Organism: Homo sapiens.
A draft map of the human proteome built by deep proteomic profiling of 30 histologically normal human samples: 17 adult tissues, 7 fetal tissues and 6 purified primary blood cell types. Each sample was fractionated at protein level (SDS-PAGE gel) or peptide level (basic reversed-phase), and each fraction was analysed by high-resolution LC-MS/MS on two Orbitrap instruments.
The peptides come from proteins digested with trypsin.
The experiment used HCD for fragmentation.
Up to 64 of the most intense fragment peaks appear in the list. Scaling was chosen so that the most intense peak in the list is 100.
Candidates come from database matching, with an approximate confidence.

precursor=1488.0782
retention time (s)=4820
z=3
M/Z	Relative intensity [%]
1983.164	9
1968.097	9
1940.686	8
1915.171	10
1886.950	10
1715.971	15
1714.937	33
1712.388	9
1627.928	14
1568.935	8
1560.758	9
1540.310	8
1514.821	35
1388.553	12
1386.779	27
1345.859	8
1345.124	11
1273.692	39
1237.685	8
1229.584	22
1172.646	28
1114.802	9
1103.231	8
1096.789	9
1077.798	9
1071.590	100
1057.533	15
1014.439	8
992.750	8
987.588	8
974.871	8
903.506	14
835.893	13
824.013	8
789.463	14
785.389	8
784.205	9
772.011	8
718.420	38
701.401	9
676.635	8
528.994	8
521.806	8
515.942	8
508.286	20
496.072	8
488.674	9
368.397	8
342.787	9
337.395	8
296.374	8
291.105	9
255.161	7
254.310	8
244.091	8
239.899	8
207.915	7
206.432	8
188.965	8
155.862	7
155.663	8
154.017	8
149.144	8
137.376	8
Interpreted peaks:
- 244.091: internal DQ
- 508.286: y4
- 701.401: y6-NH3
- 718.420: y6
- 789.463: y7
- 835.893: b15-H2O++
- 903.506: y8
- 1057.533: b9
- 1071.590: y10
- 1172.646: y11
- 1229.584: b11
- 1273.692: y12
- 1386.779: y13
- 1514.821: y14
- 1627.928: y15
- 1714.937: y16
- 1886.950: b17
Proposed peptide: FPLRDAVEEGDWTATVVDQQDC(+57.02)TLSLQLTTPANAPIGLYR at M+1 (very likely, 85%)
Modifications: carbamidomethylation on C22
Share of listed intensity explained: 52%
Backbone bonds with an ion: 14 of 39